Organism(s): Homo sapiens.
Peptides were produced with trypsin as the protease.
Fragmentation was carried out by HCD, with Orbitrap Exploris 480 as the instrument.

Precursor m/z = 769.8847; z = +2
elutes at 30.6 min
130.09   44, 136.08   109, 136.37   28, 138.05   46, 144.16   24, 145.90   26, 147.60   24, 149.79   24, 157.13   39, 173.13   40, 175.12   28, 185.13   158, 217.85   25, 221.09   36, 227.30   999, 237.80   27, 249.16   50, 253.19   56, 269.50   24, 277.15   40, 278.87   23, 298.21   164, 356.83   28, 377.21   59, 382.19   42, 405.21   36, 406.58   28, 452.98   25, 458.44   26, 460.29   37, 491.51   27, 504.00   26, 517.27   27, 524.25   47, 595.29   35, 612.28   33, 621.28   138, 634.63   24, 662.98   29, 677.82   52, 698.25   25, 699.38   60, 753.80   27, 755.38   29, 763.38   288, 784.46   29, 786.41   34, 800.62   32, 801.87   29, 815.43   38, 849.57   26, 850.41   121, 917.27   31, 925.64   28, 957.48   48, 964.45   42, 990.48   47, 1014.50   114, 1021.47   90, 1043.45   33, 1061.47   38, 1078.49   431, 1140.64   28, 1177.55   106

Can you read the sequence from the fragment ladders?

Precursor m/z = 769.8847, charge = 2+, neutral mass = 1537.755 Da.

y ladder, starting at 19.018 for water plus a proton, read from the C-terminus:
y1 175.12: +156.10 = R
y3 377.21: +202.09 = a gap that could be A + M, or C + V, or T + T
y4 524.25: +147.04 = M(+15.99)
y5 595.29: +71.04 = A
y7 763.38: +168.09 = a gap that could be A + P
y8 850.41: +87.03 = S
y9 964.45: +114.04 = N
y10 1021.47: +57.02 = G
y11 1078.49: +57.02 = G
Subtract the last y ion from the whole peptide (MH+): 460.27 = unidentified residues

b ladder, starting at 1.007 for a proton, read from the N-terminus:
b2 185.13: +184.12 = a gap that could be A + L/I
b3 298.21: +113.08 = L/I

Given the precursor mass, the b ion at 298.21 and the y ion at 1078.49 break bonds that are 163.07 apart: Y

Result: [gap 184.12]LYGGNS[gap 168.09]AM[+15.9949][gap 202.09]R, incomplete where a mass is shown. Leu and Ile weigh the same, so both are written L.

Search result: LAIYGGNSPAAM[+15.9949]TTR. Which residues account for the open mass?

184.12 Da is LA, whose residues add up to 184.121.
168.09 Da is PA, whose residues add up to 168.090.
202.09 Da is TT, whose residues add up to 202.095.
Whole peptide: calculated 1537.756 Da, measured 1537.755.

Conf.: firm
Ion assignments: y11 at 1078.49 | y7 at 763.38 | b3 at 298.21 | b2 at 185.13 | y12²⁺ at 621.28 | y8 at 850.41 | y11-CH4SO at 1014.50 | imm Y at 136.08 | y12-CH4SO at 1177.55 | y10 at 1021.47 | y7-CH4SO at 699.38 | y3 at 377.21 | y13²⁺ at 677.82 | IY-CO internal at 249.16 | y10-CH4SO at 957.48 | y4 at 524.25 | y9 at 964.45 | y7²⁺ at 382.19 | IY internal at 277.15 | a2 at 157.13 | y11-NH3 at 1061.47 | AIYG internal at 405.21 | YG internal at 221.09 | y5 at 595.29 | y8-CH4SO at 786.41 | y12-H2O²⁺ at 612.28 | y1 at 175.12